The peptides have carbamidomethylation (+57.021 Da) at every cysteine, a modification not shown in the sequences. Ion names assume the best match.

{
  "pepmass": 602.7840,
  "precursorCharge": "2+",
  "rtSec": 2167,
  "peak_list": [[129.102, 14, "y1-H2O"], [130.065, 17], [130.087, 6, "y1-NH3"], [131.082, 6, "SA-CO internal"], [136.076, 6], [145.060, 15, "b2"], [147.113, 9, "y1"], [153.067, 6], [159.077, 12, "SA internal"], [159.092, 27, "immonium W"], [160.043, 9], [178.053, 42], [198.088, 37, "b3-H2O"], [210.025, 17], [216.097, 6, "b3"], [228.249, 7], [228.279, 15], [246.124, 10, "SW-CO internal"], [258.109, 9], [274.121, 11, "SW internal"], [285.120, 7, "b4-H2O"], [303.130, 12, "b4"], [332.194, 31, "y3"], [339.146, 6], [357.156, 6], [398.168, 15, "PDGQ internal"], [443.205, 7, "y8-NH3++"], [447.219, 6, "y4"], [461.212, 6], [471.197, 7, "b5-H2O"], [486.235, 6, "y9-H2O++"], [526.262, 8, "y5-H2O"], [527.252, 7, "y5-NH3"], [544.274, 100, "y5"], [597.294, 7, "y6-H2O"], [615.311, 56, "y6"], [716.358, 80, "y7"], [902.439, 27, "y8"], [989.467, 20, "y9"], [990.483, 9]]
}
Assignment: GSASWTAPDGQK
ID confidence: almost certain
Molecular formula: C51H77N15O19
Calculated mass: 1203.5520 Da
Intensity explained: 78%
Cleavages seen: 9 of 11
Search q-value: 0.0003
Precursor neutral mass: 1203.553 Da
Order not shown by the fragments: G1-S2, G10-Q11

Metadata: Origin (species): Temnothorax nylanderi. The proteins had been digested by trypsin. Fragment spectra were generated by HCD and measured on Q Exactive HF.